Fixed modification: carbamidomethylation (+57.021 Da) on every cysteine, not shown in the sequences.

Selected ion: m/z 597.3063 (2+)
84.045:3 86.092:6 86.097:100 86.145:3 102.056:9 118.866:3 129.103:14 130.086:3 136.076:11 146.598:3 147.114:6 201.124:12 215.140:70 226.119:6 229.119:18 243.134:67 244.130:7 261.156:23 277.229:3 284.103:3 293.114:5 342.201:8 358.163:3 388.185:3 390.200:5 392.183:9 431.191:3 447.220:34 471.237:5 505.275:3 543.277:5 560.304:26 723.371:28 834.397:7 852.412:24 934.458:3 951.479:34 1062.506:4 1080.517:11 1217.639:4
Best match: IEVEYLGENK
Certainty: 99%
Modifications: none; Chemical formula: C53H84N12O19; Theoretical neutral mass: 1192.5976 Da; Precursor error: +0.4 ppm; Species: Gibberella zeae
Fragment annotation:
y1: 147.114
y2: 261.156
y3: 390.200
y4: 447.220
y5: 560.304
y6: 723.371
y7: 852.412
y8: 951.479
y9: 1080.517
b2: 243.134
b3: 342.201
b4: 471.237
y1-18: 129.103
y1-17: 130.086
y2-17: 244.130
y5-17: 543.277
y7-18: 834.397
y8-17: 934.458
y9-18: 1062.506
a2: 215.140
internal EV-28: 201.124
internal EV: 229.119
internal EY: 293.114
internal EVE: 358.163
internal VEY: 392.183
E-18 immonium: 84.045
L/I immonium: 86.097
E immonium: 102.056
Y immonium: 136.076

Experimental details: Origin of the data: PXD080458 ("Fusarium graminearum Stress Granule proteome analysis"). The sample material stems from Fusarium graminearum. Sample details: extract: stress granule-enriched fraction. The peptides come from proteins digested with trypsin. Instrument: Q Exactive.